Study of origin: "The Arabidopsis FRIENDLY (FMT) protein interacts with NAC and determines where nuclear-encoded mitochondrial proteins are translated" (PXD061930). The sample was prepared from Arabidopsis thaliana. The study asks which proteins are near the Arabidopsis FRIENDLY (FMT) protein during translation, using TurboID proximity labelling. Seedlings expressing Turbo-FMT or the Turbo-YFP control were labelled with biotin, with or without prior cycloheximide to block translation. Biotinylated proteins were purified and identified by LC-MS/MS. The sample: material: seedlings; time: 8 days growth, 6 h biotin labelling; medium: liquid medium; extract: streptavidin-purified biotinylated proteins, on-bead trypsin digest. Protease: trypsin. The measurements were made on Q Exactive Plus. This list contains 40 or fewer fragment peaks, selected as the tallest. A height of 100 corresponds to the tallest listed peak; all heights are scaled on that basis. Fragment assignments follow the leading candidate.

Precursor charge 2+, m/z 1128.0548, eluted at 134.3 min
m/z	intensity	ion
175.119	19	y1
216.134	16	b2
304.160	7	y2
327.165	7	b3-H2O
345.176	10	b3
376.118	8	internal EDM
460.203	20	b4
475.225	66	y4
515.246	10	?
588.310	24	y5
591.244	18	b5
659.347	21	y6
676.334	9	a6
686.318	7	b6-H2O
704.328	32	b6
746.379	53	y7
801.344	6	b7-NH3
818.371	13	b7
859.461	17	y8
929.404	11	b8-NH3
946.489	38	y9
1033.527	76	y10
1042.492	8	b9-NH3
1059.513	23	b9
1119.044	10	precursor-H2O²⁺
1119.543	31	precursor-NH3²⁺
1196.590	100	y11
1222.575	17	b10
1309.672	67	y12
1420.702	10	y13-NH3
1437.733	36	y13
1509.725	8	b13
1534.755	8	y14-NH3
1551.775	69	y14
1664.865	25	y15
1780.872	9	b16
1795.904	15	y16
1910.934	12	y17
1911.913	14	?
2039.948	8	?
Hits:
* SKEDMLNQLYSSISAIGNER [0.99]
Elemental formula: C94H155N27O35S
Precursor error: +2.3 ppm
Intensity explained: 97%
Backbone bonds with an ion: 17 of 19
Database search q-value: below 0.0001
Precursor neutral mass: 2254.095 Da
Residues whose order the peaks leave open: S1-K2, G17-N18